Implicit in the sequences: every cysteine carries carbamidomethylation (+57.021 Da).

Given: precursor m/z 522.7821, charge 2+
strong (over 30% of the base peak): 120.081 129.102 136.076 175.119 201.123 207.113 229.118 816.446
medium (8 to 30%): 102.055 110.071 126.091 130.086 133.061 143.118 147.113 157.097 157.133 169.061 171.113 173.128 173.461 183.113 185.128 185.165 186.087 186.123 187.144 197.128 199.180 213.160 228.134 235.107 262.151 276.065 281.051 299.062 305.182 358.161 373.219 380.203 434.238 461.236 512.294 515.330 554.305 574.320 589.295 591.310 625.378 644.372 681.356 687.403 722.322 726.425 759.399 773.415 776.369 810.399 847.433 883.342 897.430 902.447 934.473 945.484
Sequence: VEEIIENAK [85%]; or VEEILNAEK [15%]
Modifications: none; Bonds covered: 6 of 8; Observed mass: 1043.550 Da; Stretches of unproven order: E6-A8
Peak annotations for the leading candidate: {"Imm-E": 102.055, "y1-H2O": 129.102, "y1-NH3": 130.086, "y1": 147.113, "a2": 201.123, "b2": 229.118, "b3": 358.161, "y4": 461.236, "y5": 574.320, "y6": 687.403, "y7": 816.446, "y8": 945.484}

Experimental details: The protein sample was treated with trypsin for digestion. Measured on Orbitrap Fusion (HCD).